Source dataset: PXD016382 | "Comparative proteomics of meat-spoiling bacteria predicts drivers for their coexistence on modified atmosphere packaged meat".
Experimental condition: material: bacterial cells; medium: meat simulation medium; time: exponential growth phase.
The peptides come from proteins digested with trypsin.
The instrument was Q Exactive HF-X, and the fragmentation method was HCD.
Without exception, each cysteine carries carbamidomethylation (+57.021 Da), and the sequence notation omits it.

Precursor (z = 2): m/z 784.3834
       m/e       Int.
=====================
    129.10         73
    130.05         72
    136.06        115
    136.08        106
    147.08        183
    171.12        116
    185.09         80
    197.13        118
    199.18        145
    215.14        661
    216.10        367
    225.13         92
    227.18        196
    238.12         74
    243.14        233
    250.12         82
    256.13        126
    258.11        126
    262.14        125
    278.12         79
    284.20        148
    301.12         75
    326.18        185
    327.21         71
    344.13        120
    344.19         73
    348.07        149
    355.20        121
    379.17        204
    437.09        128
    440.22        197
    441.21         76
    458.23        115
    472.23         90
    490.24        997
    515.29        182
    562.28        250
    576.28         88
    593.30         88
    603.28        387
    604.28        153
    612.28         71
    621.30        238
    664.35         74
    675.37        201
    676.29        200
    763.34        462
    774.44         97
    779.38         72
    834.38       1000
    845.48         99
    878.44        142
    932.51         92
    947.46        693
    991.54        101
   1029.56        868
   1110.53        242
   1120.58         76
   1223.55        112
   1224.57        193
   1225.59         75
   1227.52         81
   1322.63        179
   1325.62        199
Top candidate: EITNYIASGEPMDK
Match confidence: 99%
PTMs: none
Elemental formula: C67H106N16O25S
Mass error: +18.3 ppm
Matched intensity: 60%
Backbone bonds with an ion: 8 of 13
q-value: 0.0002
Protein: dTTP/UTP pyrophosphatase (RAK27_06435, A0AAW9JXD6)
Organism: Carnobacterium maltaromaticum
Order not shown by the fragments: E1-I2, S8-E10, P11-M12, D13-K14
Peak identities: 129.10: y_1-H2O, 136.08: immonium Y, 215.14: a_2, 216.10: int TN, 225.13: b_2-H2O, 243.14: b_2, 250.12: int NY-CO, 262.14: y_2, 278.12: int NY, 326.18: b_3-H2O, 344.13: int PMD, 344.19: b_3, 379.17: int TNY, 440.22: b_4-H2O, 441.21: b_4-NH3, 458.23: b_4, 472.23: y_4-H2O, 490.24: y_4, 593.30: a_5, 603.28: b_5-H2O, 604.28: y_11-NH3++, 621.30: b_5, 763.34: y_7, 834.38: y_8, 947.46: y_9, 1110.53: y_10, 1224.57: y_11, 1325.62: y_12